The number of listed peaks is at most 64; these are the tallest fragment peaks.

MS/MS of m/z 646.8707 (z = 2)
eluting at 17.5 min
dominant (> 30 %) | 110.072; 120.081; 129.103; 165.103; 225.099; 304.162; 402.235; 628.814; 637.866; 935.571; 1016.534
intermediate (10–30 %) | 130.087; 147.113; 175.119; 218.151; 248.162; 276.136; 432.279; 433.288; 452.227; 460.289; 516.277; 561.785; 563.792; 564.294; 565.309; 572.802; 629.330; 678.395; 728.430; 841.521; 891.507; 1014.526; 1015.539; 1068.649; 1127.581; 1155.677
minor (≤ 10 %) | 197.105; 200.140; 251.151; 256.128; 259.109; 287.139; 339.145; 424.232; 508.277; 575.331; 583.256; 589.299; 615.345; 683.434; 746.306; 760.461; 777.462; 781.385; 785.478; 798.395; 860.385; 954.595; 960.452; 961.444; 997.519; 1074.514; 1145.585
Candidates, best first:
* HSNIILVNPGTK (prob. 99%)
Modifications: none
Chemical formula: C57H97N17O17
Calculated monoisotopic mass: 1291.7248 Da
Precursor error: +1.6 ppm
Backbone bonds with an ion: 10 of 11
Order not fixed by the main ion series: P9-G10
Peak assignments: {"y1-H2O": 129.103, "prec-H2O^2": 637.866, "imm(H)": 110.072, "y4": 402.235, "b2": 225.099, "y1": 147.113, "y8": 841.521, "y11": 1155.677, "y5": 516.277, "y10": 1068.649, "y7": 728.430, "b4": 452.227, "y1-NH3": 130.087, "b5": 565.309, "b8": 891.507, "y2": 248.162, "b6": 678.395, "a4": 424.232, "y6": 615.345, "y9": 954.595, "b3": 339.145, "b7": 777.462, "int(PGT)": 256.128, "a2": 197.105}

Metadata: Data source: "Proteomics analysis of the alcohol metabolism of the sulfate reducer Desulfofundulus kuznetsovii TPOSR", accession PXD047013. The biological source of the sample is Desulfofundulus sp. TPOSR. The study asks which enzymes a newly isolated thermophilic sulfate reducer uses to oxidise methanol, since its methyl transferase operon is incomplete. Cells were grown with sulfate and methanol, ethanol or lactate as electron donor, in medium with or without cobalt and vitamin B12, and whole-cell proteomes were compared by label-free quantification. The sample: strain: TPOSR (DSM 110707); genome: GCF_011393055.1; material: cells; treatment: lactate (20 mM) as electron donor; time: mid-exponential phase. Proteins were proteolysed with trypsin. Peptides were fragmented with HCD and the spectra were recorded on Orbitrap Exploris 480.